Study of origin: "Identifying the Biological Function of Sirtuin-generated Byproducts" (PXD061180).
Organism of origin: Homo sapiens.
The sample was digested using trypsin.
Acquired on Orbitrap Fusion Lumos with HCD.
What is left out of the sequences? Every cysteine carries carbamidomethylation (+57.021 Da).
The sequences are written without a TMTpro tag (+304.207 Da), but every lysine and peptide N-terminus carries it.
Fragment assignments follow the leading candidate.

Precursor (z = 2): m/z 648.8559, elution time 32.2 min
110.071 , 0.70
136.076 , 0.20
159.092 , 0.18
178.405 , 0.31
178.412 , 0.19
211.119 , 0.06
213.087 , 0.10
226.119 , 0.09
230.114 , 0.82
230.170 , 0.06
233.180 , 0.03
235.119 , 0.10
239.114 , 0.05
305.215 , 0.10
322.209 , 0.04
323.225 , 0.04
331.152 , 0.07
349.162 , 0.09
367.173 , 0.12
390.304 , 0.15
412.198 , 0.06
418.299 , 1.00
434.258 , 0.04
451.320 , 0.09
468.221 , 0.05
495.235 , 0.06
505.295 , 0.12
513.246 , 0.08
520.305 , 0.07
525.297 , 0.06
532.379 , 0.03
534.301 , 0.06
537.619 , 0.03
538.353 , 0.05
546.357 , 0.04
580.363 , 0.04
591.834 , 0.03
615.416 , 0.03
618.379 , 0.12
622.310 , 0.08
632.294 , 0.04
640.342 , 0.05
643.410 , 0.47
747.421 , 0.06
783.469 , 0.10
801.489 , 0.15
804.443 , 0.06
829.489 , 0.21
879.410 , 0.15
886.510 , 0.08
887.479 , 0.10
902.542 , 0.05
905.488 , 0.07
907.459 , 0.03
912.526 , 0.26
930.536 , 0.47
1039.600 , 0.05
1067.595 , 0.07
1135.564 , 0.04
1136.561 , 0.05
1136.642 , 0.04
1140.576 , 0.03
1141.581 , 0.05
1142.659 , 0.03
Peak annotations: 110.071 imm. H; 159.092 imm. W; 211.119 internal TH-28; 213.087 y2-17; 226.119 internal PQ; 230.114 y2; 235.119 internal HP; 239.114 internal TH; 305.215 intact tag; 349.162 y3-18; 367.173 y3; 390.304 a1; 412.198 internal PQW; 418.299 b1; 468.221 y4; 513.246 internal PQWT; 525.297 b6-18(2+); 534.301 b6(2+); 615.416 a3; 640.342 precursor-17(2+); 643.410 b3; 801.489 a4; 829.489 b4; 879.410 y7; 902.542 a5; 912.526 b5-18; 930.536 b5; 1039.600 a6; 1067.595 b6
Peptide call: LPQWTHPN
How sure: 0.95
Modifications: only the fixed ones; Elemental formula: C54[13C]7H90N14[15N]2O15; Calculated mass: 1295.6947 Da; Error: +2.0 ppm; Intensity explained: 70%; Bonds covered: 5 of 7; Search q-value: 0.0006; Protein match: Trinucleotide repeat-containing gene 6C protein (TNRC6C, Q9HCJ0); Observed mass: 1295.697 Da; Termini: one end was not made by the enzyme; Residues whose order the peaks leave open: P2-Q3, P7-N8